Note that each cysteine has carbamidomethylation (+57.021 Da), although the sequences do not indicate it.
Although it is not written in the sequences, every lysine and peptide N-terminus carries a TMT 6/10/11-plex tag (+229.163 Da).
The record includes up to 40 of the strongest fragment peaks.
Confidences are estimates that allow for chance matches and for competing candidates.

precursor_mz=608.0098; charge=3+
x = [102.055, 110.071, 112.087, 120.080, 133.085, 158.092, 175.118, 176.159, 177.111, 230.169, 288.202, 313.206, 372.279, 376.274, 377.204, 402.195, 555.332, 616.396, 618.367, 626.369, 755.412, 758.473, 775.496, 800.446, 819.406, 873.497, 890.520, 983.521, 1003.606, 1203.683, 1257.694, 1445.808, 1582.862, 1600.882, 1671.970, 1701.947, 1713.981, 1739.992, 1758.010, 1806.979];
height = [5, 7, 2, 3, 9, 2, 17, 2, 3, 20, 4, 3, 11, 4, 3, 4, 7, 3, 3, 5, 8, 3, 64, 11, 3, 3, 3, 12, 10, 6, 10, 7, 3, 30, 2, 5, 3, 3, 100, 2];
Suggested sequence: M[Oxidation]IEAELDAATKR 0.99
Mods: oxidation on M1
Theoretical neutral mass: 1821.0072 Da
Explained intensity: 45%
Cleavages seen: 6 of 11
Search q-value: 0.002
Protein match: Laminin subunit beta-1 (NEMVEDRAFT_v1g187372, A7S9X8)
Location: 1229-1240
Observed mass: 1821.008 Da
Ions assigned:
102.055	immonium E
112.087	immonium R-NH3
158.092	y1-NH3
175.118	y1
230.169	intact tag
377.204	b1
555.332	b3-CH4SO
616.396	y3-NH3
626.369	b4-CH4SO
755.412	b5-CH4SO
758.473	y5-NH3
775.496	y5
819.406	b5
873.497	y6-NH3
890.520	y6
983.521	b7-CH4SO
1003.606	y7
1203.683	y9
1445.808	y11

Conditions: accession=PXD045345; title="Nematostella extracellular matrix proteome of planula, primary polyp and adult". Sample species: Nematostella vectensis. Experimental condition: material: decellularized mesoglea (extracellular matrix). The proteins underwent trypsin digestion. Instrument: Q Exactive.